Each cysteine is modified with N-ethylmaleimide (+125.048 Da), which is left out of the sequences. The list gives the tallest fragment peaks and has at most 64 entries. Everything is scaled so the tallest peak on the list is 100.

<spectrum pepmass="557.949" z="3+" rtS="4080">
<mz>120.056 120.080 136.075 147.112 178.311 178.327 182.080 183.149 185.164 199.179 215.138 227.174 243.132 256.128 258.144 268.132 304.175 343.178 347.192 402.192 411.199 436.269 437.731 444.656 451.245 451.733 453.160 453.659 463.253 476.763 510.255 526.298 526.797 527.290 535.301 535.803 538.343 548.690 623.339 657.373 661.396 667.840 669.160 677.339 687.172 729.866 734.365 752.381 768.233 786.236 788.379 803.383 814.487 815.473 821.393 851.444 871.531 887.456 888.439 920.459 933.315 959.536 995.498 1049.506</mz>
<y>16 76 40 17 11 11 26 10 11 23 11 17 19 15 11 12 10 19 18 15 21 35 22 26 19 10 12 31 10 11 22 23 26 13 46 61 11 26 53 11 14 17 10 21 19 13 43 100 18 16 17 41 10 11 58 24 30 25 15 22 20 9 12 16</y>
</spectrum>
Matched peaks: y1 (147.112), y3 (347.192), y4 (510.255), y5 (623.339), y6 (752.381), y7 (851.444), y9 (995.498), b2 (304.175), b3 (451.245), b5 (677.339), b6 (734.365), b7 (821.393), b7++ (411.199), b8 (920.459), b9 (1049.506), y2-H2O (258.144), b7-H2O (803.383), b7-H2O++ (402.192), b8-H2O++ (451.733), int EL-CO (215.138), int EL (243.132), immonium F (120.080), immonium Y (136.075)
First choice: FRFPEGSVELYAEK
Confidence: 99%
Share of listed intensity explained: 47% | Backbone bonds with an ion: 10 of 13

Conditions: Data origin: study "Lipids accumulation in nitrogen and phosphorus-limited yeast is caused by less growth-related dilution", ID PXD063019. Species listed for the study: Yarrowia lipolytica and Rhodotorula toruloides. The sample: strain: IFO0880; material: cells; method: label-free data-dependent acquisition, Orbitrap Fusion Lumos. Proteins were digested with trypsin. Frag. method: HCD.